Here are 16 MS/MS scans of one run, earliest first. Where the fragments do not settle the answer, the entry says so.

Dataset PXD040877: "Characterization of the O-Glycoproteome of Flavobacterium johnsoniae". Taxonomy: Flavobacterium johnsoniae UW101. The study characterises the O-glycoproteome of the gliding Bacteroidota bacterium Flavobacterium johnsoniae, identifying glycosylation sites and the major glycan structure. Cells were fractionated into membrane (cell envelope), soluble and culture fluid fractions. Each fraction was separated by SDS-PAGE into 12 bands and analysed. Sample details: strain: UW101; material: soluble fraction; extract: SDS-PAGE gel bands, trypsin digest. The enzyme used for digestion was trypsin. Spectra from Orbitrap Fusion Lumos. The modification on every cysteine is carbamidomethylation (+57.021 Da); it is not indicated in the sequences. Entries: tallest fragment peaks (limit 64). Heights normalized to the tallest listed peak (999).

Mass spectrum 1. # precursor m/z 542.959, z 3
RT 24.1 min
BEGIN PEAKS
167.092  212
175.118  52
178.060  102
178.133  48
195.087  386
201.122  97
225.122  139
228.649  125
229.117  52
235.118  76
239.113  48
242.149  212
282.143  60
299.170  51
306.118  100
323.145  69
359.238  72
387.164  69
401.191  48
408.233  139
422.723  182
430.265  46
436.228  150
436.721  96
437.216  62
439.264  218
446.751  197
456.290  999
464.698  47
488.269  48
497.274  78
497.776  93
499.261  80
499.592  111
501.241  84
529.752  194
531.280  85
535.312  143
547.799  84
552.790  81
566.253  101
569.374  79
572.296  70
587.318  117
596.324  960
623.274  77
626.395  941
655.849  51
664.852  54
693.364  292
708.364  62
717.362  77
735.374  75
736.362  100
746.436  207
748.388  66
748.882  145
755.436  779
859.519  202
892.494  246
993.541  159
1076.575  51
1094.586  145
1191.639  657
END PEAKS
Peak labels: 167.092: internal GH-CO | 195.087: internal GH | 225.122: b2-NH3 | 228.649: y4++ | 235.118: internal HP | 239.113: internal TH | 242.149: b2 | 282.143: b3-NH3 | 299.170: b3 | 323.145: internal QGH | 359.238: y3 | 408.233: a4 | 436.228: b4 | 436.721: b8++ | 439.264: y4-NH3 | 446.751: y8++ | 456.290: y4 | 488.269: y9-H2O++ | 497.274: y9++ | 497.776: y9++ 13C | 501.241: b9++ | 529.752: b10++ | 547.799: y10++ | 566.253: internal PTTHE | 569.374: y5 | 587.318: y11-H2O++ | 596.324: y11++ | 623.274: internal PTTHEG | 626.395: y6 | 655.849: y12-H2O++ | 664.852: y12++ | 693.364: y13++ | 717.362: b7-H2O | 735.374: b7 | 748.388: y14-H2O++ | 748.882: y14-NH3++ | 755.436: y7 | 892.494: y8 | 993.541: y9 | 1076.575: y10-H2O | 1094.586: y10 | 1191.639: y11
Assignment: LQGHPTTHEGLPGVR[Dimethyl] - leaning, 70% / another sequence or form - doubtful, 30%

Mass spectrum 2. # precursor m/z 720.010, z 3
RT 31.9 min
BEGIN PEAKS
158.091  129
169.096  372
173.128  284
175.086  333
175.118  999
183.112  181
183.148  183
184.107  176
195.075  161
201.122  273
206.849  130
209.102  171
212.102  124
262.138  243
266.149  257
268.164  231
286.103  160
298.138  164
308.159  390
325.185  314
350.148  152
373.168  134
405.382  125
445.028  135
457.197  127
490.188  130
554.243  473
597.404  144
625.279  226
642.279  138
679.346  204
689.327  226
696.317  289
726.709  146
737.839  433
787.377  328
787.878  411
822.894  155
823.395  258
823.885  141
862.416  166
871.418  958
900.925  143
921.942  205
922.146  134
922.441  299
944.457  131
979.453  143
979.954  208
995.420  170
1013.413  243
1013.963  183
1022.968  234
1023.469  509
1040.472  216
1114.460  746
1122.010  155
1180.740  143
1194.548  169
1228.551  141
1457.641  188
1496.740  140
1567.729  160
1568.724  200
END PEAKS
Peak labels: 158.091: y1-NH3 | 173.128: a2 | 175.118: y1 | 183.112: b2-H2O | 201.122: b2 | 268.164: internal PAV | 298.138: b3-H2O | 737.839: y11++ | 787.377: y12++ | 787.878: y12++ 13C | 822.894: y13++ | 823.395: y13++ 13C | 862.416: y14-H2O++ | 871.418: y14++ | 921.942: y15++ | 922.441: y15++ 13C | 979.453: y16++ | 979.954: y16++ 13C | 995.420: y8-NH3 | 1013.963: y17-H2O++ | 1022.968: y17++ | 1023.469: y17++ 13C | 1457.641: y11-NH3
Assignment: LSDTPAVFW[Oxidation]LDENRAHDR - doubtful, 35% / another sequence or form - leaning, 65%

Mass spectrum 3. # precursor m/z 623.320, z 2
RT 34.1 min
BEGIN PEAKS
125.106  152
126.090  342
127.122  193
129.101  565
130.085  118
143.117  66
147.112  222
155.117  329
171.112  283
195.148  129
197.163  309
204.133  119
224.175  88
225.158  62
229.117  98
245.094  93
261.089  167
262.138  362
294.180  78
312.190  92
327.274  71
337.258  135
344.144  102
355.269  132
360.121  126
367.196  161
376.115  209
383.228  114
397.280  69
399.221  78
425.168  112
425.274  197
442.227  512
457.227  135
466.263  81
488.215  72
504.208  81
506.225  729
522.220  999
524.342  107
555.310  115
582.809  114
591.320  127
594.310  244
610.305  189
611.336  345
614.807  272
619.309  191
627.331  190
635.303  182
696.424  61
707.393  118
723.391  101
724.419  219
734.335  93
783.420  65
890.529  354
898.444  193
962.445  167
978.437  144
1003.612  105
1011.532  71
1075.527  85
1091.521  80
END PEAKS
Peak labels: 129.101: y1-H2O | 130.085: y1-NH3 | 143.117: a1 | 147.112: y1 | 171.112: b1 | 262.138: y2 | 344.144: internal DLD | 360.121: internal PM[Oxidation]D | 399.221: b3 | 442.227: y4-CH4SO | 457.227: internal LDLD | 488.215: y4-H2O | 506.225: y4 | 555.310: y5-CH4SO | 591.320: parent-CH4SO++ | 610.305: b5-NH3 | 614.807: parent-NH3++ | 619.309: y5 | 627.331: b5 | 723.391: b6-NH3 | 734.335: y6 | 783.420: y7-CH4SO | 898.444: y8-CH4SO | 962.445: y8 | 1011.532: y9-CH4SO | 1075.527: y9
Assignment: [Acetyl]-KLDLDIPM[Oxidation]DK - fairly confident, 85% / [Acetyl]-KLDLDIP[Oxidation]MDK - doubtful, 5%
Modified residues: acetylation on the N-terminus and oxidation on M8
Chemical formula: C54H92N12O19S
Bond coverage: 8 of 9
Protein: DNA-directed RNA polymerase subunit beta (rpoB, A5FIJ3)
Order not fixed by the main ion series: P7-M8

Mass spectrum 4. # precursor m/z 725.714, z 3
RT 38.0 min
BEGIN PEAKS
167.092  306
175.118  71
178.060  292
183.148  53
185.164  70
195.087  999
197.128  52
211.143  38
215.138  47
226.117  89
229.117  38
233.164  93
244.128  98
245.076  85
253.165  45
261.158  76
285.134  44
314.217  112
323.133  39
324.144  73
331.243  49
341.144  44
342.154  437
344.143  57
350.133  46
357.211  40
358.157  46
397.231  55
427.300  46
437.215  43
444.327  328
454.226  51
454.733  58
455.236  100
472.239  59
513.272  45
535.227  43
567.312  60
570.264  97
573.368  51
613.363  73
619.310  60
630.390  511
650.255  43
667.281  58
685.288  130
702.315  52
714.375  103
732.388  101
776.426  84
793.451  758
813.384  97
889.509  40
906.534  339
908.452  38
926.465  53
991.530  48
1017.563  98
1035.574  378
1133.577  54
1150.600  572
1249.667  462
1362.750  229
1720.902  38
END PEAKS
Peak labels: 167.092: a2 | 195.087: b2 | 229.117: internal LD | 233.164: internal FL-CO | 244.128: internal DK | 245.076: internal DE | 261.158: internal FL | 285.134: internal HF | 314.217: y2-NH3 | 324.144: b3-H2O | 331.243: y2 | 342.154: b3 | 344.143: internal LDD | 350.133: internal YGE | 357.211: internal DKL | 358.157: internal DEL | 397.231: y6++ | 427.300: y3-NH3 | 444.327: y3 | 454.733: b8-H2O++ | 455.236: b4 | 472.239: internal LDDK | 513.272: b9++ | 570.264: b5 | 573.368: y4 | 613.363: y5-NH3 | 630.390: y5 | 667.281: b6-H2O | 685.288: b6 | 776.426: y6-NH3 | 793.451: y6 | 813.384: b7 | 889.509: y7-NH3 | 906.534: y7 | 908.452: b8-H2O | 926.465: b8 | 1017.563: y8-H2O | 1035.574: y8 | 1133.577: y9-NH3 | 1150.600: y9 | 1249.667: y10 | 1362.750: y11 | 1720.902: y14
Assignment: GHFLDDKLVDELYGEIR[Dimethyl]K - fairly confident, 85% / another sequence or form - doubtful, 15%
Modified residues: dimethylation on R17
Chemical formula: C99H155N25O30
Bond coverage: 15 of 17
Protein: 2OG-Fe(II) oxygenase (Fjoh_2839, A5FG14)
Order not fixed by the main ion series: G1-H2, R17-K18

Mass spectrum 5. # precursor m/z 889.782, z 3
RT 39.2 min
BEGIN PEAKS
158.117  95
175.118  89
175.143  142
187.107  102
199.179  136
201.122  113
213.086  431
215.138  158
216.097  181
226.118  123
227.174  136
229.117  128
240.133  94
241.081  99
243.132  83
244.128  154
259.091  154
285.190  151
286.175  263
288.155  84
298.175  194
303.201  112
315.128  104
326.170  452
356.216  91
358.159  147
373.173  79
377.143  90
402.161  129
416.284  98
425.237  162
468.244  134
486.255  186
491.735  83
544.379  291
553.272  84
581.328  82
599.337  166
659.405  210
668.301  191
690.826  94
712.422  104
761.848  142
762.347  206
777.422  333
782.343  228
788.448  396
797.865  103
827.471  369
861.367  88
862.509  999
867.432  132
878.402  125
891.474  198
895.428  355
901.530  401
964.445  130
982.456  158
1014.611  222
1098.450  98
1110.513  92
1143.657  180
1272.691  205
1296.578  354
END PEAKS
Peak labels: none
Assignment: no reliable match

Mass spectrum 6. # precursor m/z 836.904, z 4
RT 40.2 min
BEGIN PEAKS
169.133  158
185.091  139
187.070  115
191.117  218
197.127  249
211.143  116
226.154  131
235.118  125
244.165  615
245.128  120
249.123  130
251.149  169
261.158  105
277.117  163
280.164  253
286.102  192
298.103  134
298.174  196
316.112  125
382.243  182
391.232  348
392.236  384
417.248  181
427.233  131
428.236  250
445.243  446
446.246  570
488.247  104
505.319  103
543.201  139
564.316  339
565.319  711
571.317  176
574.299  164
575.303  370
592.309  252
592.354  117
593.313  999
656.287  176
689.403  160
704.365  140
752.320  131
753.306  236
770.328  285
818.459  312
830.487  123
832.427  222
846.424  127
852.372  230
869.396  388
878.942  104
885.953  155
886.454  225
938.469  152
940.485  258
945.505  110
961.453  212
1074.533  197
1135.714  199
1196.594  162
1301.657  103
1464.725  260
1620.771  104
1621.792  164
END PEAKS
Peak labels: 543.201: b5 | 656.287: b6 | 752.320: b7-H2O | 753.306: b7-NH3 | 770.328: b7 | 852.372: b8-NH3 | 869.396: b8 | 886.454: y15++ | 940.485: y7 | 1196.594: y10
Assignment: TPDDNLNVFEEGEIPVLHEGAQPHW[Dioxidation]ELVK - doubtful, 30% / another sequence or form - leaning, 70%

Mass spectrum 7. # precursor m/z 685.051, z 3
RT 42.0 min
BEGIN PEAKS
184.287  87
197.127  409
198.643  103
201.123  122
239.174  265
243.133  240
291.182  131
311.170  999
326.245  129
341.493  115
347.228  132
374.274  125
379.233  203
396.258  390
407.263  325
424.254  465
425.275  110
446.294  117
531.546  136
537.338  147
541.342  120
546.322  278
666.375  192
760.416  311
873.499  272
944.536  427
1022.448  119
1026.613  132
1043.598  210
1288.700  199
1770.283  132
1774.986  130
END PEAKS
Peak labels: 197.127: b2 | 201.123: internal TV | 243.133: internal IE | 311.170: b3 | 374.274: y3 | 396.258: a4 | 424.254: b4 | 537.338: b5 | 546.322: y5 | 666.375: b6 | 760.416: y7 | 873.499: y8 | 944.536: y9 | 1043.598: y10 | 1288.700: y13
Assignment: [Delta:H(2)C(2)]-IGNIIEVSGTVAIVDGDKVK - fairly confident, 90%
Modified residues: an acetaldehyde adduct on the N-terminus
Bond coverage: 12 of 19
Protein: Endoribonuclease L-PSP (Fjoh_2372, A5FHC4)
Order not fixed by the main ion series: I1-G2, S8-T10, V14-D15, G16-D17, K18-K20

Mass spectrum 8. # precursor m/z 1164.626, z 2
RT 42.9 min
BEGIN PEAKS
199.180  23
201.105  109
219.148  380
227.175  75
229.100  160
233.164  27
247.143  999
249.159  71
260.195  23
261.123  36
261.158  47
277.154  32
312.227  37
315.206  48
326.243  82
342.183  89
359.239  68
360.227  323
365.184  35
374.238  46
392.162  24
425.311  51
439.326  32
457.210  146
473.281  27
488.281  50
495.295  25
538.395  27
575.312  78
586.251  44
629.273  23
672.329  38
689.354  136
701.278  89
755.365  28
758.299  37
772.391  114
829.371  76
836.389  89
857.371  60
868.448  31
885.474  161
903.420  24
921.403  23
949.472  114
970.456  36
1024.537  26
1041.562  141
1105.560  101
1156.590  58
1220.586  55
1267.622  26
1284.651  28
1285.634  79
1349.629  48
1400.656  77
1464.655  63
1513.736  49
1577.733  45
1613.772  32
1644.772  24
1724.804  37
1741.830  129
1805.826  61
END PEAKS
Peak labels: 199.180: a2 | 227.175: b2 | 326.243: b3 | 359.239: y3 | 425.311: b4 | 473.281: y4 | 538.395: b5 | 921.403: y8 | 1284.651: y13-CH4SO | 1613.772: y16-CH4SO
Assignment: ILVVLLNNTGGTVLGEM[Oxidation]N[Deamidated]NAIR - tentative, 55% / ILVVLLNNTGGTVLGEM[Oxidation]NN[Deamidated]AIR - doubtful, 5% / ILVVLLN[Deamidated]NTGGTVLGEM[Oxidation]NNAIR - doubtful, 5% / another sequence or form - doubtful, 35%

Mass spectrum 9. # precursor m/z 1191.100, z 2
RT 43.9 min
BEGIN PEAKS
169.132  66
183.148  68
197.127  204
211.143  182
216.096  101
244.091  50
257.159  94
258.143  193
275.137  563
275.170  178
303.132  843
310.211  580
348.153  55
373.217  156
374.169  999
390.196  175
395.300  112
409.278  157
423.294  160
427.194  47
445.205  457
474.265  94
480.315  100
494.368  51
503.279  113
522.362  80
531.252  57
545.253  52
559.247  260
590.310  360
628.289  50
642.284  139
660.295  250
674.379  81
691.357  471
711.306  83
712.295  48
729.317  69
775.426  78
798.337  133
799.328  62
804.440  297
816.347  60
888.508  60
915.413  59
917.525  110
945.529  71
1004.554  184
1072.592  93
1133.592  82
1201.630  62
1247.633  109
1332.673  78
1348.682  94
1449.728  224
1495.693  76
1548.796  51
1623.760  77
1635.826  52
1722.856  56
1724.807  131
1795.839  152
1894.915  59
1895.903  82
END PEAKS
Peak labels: 183.148: a2 | 211.143: b2 | 310.211: b3 | 373.217: y3 | 395.300: a4 | 423.294: b4 | 474.265: y4 | 494.368: a5 | 522.362: b5 | 674.379: y6 | 775.426: y7 | 888.508: y8 | 1072.592: y10-CH4SO | 1201.630: y11-CH4SO | 1247.633: y11-H2O | 1332.673: y12-CH4SO | 1623.760: y14-CH4SO | 1724.807: y15-CH4SO | 1795.839: y16-CH4SO | 1894.915: y17-CH4SO | 1895.903: y17-CH4SO 13C
Assignment: IPVIVATQM[Dioxidation]METM[Oxidation]ITSLTPTR - doubtful, 20% / IPVIVATQMM[Dioxidation]ETM[Oxidation]ITSLTPTR - doubtful, 15% / IPVIVATQM[Dioxidation]M[Oxidation]ETMITSLTPTR - doubtful, 5% / another sequence or form - tentative, 60%

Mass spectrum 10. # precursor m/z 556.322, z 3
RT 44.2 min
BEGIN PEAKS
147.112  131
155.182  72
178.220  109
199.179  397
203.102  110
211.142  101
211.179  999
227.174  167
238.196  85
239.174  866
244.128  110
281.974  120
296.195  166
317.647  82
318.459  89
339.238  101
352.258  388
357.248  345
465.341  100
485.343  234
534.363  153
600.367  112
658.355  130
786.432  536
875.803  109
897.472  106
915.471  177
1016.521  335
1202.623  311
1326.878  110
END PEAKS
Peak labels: 147.112: y1 | 199.179: internal II-CO | 211.142: internal PL | 211.179: a2 | 227.174: internal II | 239.174: b2 | 244.128: internal DK | 339.238: y3-H2O | 352.258: b3 | 357.248: y3 | 465.341: b4 | 485.343: y4 | 534.363: b5-H2O | 600.367: y5 | 658.355: y12++ | 786.432: y7 | 915.471: y8 | 1016.521: y9 | 1202.623: y11
Assignment: [Delta:H(2)C(2)]-IVIISVTEGEDKPLK - fairly confident, 90%
Modified residues: an acetaldehyde adduct on the N-terminus
Bond coverage: 10 of 14
Protein: Hydrogenase accessory protein HypB (Fjoh_3904, A5FD02)
Order not fixed by the main ion series: I1-V2, S5-V6, G9-E10, P13-L14

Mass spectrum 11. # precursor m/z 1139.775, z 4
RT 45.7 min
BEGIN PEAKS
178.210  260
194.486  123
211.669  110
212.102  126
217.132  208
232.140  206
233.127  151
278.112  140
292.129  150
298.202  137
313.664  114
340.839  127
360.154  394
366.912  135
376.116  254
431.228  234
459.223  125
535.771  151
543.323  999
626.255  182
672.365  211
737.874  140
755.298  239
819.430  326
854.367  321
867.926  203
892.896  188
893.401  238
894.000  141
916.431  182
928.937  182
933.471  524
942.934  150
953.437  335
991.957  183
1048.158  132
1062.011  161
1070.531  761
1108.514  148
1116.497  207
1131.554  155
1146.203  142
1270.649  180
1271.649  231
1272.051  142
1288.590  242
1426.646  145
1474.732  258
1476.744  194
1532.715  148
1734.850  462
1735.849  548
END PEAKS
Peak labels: 232.140: y2 | 278.112: internal YN | 292.129: internal GFS | 360.154: internal PFD | 376.116: b3 | 459.223: internal PFDV | 535.771: y9++ | 543.323: y5 | 626.255: b5 | 672.365: y6 | 737.874: y13++ | 755.298: b6 | 819.430: y7 | 854.367: b7 | 867.926: y15++ | 892.896: b15++ | 893.401: b15++ 13C | 933.471: y8 | 953.437: b8 | 991.957: b17++ | 1070.531: y9 | 1108.514: y19++ | 1116.497: b9 | 1270.649: y11 | 1271.649: y11 13C | 1272.051: b22-H2O++ | 1288.590: b11 | 1474.732: y13 | 1734.850: y15 | 1735.849: y15 13C
Assignment: [Acetyl]-EGM[Oxidation]IHEVVYATHPFDVVGWDGYNFPYGFSIHNFEPITGR - fairly confident, 85% / another sequence or form - doubtful, 15%
Modified residues: acetylation on the N-terminus and oxidation on M3
Chemical formula: C213H291N51O60S
Bond coverage: 19 of 38
Protein: Homogentisate 1,2-dioxygenase (Fjoh_0728, A5FM05)
Order not fixed by the main ion series: E1-M3, I4-H5, A10-T11, H12-D15, G18-D20, G21-F24, P25-Y26, G27-F28, S29-I30, P35-T37, G38-R39

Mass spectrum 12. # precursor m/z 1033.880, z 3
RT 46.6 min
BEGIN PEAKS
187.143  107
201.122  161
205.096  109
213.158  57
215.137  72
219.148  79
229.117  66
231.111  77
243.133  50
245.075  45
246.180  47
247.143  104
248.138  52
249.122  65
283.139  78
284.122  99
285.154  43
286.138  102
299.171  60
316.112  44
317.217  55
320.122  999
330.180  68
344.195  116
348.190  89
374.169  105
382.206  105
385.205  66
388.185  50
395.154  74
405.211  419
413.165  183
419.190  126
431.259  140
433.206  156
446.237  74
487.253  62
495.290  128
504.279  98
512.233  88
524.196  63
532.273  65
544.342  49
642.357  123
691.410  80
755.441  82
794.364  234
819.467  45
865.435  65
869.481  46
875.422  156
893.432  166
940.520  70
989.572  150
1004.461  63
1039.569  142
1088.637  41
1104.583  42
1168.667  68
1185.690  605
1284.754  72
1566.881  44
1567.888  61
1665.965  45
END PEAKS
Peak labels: 187.143: internal TI-CO | 201.122: internal DI-CO | 205.096: b2 | 213.158: internal IV | 215.137: internal TI | 219.148: internal VF-CO | 229.117: internal DI | 231.111: internal FT-H2O | 243.133: internal IE | 245.075: internal DE | 246.180: y2 | 247.143: internal VF | 249.122: internal FT | 283.139: internal D[Dehydrated]GK | 284.122: internal PAD | 285.154: internal NAV | 286.138: internal GDI | 299.171: internal GLQ | 316.112: internal ADE | 317.217: y3 | 320.122: b3 | 330.180: internal VFT-H2O | 348.190: internal VFT | 382.206: internal VD[Dehydrated]GK | 385.205: internal GDIV | 405.211: a4 | 413.165: internal EPAD | 431.259: y4 | 433.206: b4 | 446.237: internal GLQF | 495.290: y9++ | 504.279: a5 | 512.233: internal PADEV | 532.273: b5 | 544.342: y5 | 642.357: internal PVGLQF | 691.410: y6 | 819.467: y7 | 989.572: y9 | 1039.569: y20++ | 1088.637: y10 | 1168.667: y11-NH3 | 1185.690: y11 | 1284.754: y12 | 1566.881: y15 | 1567.888: y15 13C | 1665.965: y16
Assignment: FGDIVFTIEPADEVD[Dehydrated]GKVPVGLQFINAVK - leaning, 75% / FGDIVFTIEPAD[Dehydrated]EVDGKVPVGLQFINAVK - doubtful, 5% / another sequence or form - doubtful, 20%

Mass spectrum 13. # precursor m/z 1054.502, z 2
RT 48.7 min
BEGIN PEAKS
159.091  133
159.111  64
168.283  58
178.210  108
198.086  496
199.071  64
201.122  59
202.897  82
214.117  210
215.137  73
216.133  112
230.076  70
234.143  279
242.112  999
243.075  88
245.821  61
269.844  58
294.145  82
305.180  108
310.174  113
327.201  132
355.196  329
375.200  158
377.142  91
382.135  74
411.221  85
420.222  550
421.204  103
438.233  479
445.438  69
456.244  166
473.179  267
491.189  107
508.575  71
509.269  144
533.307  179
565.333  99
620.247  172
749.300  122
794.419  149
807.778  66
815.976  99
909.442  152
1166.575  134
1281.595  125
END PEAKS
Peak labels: 159.091: imm. W | 201.122: internal TV | 214.117: a2 | 215.137: internal LT | 216.133: y2-H2O | 230.076: internal DN | 234.143: y2 | 242.112: b2 | 327.201: a3 | 355.196: b3 | 375.200: internal NFI | 377.142: internal DNF | 420.222: y3 | 438.233: b4-H2O | 456.244: b4 | 473.179: internal NWDG | 509.269: b5-H2O | 533.307: y4 | 794.419: y6 | 909.442: y7 | 1166.575: y10 | 1281.595: y11
Assignment: [Delta:H(2)C(2)]-TNLTANWDGTVDNFIWSK - fairly confident, 85% / another sequence or form - doubtful, 15%
Modified residues: an acetaldehyde adduct on the N-terminus
Bond coverage: 10 of 17
Protein: Peptidase S9, prolyl oligopeptidase active site domain protein (Fjoh_0636, A5FM97)
Order not fixed by the main ion series: T1-N2, A5-W7, G9-V11, N13-F14, S17-K18

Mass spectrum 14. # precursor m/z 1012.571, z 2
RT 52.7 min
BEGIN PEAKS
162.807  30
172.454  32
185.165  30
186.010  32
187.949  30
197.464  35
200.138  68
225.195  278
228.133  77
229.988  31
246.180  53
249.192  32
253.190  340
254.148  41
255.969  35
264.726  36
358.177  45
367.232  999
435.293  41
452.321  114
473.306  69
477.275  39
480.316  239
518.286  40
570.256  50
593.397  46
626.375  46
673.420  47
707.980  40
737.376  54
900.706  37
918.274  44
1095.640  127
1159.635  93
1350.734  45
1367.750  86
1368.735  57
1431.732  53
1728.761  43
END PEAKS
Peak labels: 200.138: internal LN-CO | 225.195: a2 | 228.133: internal LN | 246.180: y2 | 253.190: b2 | 358.177: internal PLM[Oxidation] | 367.232: b3 | 452.321: a4 | 473.306: y4 | 480.316: b4 | 593.397: b5 | 673.420: y6 | 1095.640: y10-CH4SO | 1159.635: y10 | 1367.750: y13-CH4SO
Assignment: [Delta:H(2)C(2)]-LLNLIGNTPLM[Oxidation]ETVNLVK - tentative, 40% / another sequence or form - tentative, 60%

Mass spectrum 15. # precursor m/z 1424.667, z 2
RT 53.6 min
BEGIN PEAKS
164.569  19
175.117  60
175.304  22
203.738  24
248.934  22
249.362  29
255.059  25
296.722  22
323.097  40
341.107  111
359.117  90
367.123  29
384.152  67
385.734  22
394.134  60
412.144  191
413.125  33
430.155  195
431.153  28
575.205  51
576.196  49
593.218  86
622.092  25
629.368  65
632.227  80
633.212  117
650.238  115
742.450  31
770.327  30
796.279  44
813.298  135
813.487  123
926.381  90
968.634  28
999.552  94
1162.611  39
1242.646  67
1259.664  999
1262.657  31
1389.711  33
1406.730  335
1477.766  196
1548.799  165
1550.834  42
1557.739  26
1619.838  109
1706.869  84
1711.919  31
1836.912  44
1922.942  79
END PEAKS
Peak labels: 175.117: y1 | 255.059: b2-NH3 | 341.107: b3-H2O | 359.117: b3 | 384.152: internal YGY | 412.144: b4-H2O | 413.125: b4-NH3 | 430.155: b4 | 575.205: b5-H2O | 593.218: b5 | 629.368: y5 | 632.227: b6-H2O | 633.212: b6-NH3 | 650.238: b6 | 742.450: y6 | 796.279: b7-NH3 | 813.298: b7 | 813.487: y7 | 926.381: b8 | 999.552: y9 | 1162.611: y10 | 1242.646: y11-NH3 | 1259.664: y11 | 1389.711: y12-NH3 | 1406.730: y12 | 1477.766: y13 | 1548.799: y14 | 1619.838: y15 | 1706.869: y16 | 1922.942: y18
Assignment: [Acetyl]-DNSAYGYLSESAAAFPYGEALNNILR - leaning, 80% / another sequence or form - doubtful, 20%

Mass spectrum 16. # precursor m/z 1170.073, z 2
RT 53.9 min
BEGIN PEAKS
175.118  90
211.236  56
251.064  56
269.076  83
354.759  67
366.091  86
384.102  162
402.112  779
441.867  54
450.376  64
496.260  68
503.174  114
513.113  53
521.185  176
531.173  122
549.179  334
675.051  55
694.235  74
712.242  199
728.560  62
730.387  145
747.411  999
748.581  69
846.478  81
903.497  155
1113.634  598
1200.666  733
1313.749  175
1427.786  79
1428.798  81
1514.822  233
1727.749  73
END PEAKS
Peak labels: 175.118: y1 | 269.076: b2-H2O | 384.102: b3-H2O | 402.112: b3 | 521.185: a4 | 531.173: b4-H2O | 549.179: b4 | 694.235: b5-H2O | 712.242: b5 | 730.387: y6-NH3 | 747.411: y6 | 846.478: y7 | 903.497: y8 | 1113.634: y10 | 1200.666: y11 | 1313.749: y12 | 1427.786: y13 | 1428.798: y13 13C | 1514.822: y14
Assignment: [Acetyl]-EDDFYLSNISPLGVPFNTLR - leaning, 80% / another sequence or form - doubtful, 20%